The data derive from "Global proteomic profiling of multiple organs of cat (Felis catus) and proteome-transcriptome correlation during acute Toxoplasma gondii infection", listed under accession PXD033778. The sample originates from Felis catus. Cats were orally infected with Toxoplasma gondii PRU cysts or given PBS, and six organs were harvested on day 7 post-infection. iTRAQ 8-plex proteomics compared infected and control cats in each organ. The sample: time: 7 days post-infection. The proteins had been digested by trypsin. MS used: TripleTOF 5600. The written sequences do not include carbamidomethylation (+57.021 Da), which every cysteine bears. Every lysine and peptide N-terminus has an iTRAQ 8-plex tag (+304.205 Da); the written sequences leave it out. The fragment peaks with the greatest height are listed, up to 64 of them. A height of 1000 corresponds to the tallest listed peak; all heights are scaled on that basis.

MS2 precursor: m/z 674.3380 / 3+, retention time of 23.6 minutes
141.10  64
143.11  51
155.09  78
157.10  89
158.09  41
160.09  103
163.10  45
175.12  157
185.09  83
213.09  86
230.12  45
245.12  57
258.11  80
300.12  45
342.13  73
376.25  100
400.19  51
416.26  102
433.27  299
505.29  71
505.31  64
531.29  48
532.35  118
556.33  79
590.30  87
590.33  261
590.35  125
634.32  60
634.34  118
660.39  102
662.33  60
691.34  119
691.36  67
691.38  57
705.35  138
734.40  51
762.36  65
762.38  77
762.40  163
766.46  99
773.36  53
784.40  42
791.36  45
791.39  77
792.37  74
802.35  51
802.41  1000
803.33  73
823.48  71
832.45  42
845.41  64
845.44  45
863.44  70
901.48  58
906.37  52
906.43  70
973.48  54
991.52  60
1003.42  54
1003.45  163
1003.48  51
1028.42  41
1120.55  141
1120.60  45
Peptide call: AEEGATQEVPDSGALSR (confidence 99%)
PTMs: only the fixed ones | Theoretical neutral mass: 2020.0016 Da | Error: -4.7 ppm | Intensity explained: 47% | Cleavages seen: 12 of 16 | Organism: Felis catus
Annotated peaks:
141.10  64 = unknown
143.11  51 = unknown
155.09  78 = unknown
157.10  89 = unknown
158.09  41 = y(1)-NH3
160.09  103 = unknown
163.10  45 = unknown
175.12  157 = y(1)
185.09  83 = unknown
213.09  86 = int. PD
230.12  45 = unknown
245.12  57 = y(2)-NH3
258.11  80 = int. QE
300.12  45 = int. PDS
342.13  73 = unknown
376.25  100 = b(1)
400.19  51 = unknown
416.26  102 = unknown
433.27  299 = unknown
505.29  71 = b(2)
505.31  64 = unknown
531.29  48 = unknown
532.35  118 = unknown
556.33  79 = unknown
590.30  87 = unknown
590.33  261 = y(6)
590.35  125 = unknown
634.32  60 = unknown
634.34  118 = b(3)
660.39  102 = unknown
662.33  60 = unknown
691.34  119 = unknown
691.36  67 = b(4)
691.38  57 = unknown
705.35  138 = y(7)
734.40  51 = a(5)
762.36  65 = unknown
762.38  77 = unknown
762.40  163 = b(5)
766.46  99 = unknown
773.36  53 = unknown
784.40  42 = y(8)-H2O
791.36  45 = unknown
791.39  77 = unknown
792.37  74 = unknown
802.35  51 = unknown
802.41  1000 = y(8)
803.33  73 = unknown
823.48  71 = unknown
832.45  42 = unknown
845.41  64 = unknown
845.44  45 = b(6)-H2O
863.44  70 = b(6)
901.48  58 = y(9)
906.37  52 = unknown
906.43  70 = unknown
973.48  54 = b(7)-H2O
991.52  60 = b(7)
1003.42  54 = unknown
1003.45  163 = unknown
1003.48  51 = unknown
1028.42  41 = unknown
1120.55  141 = b(8)
1120.60  45 = unknown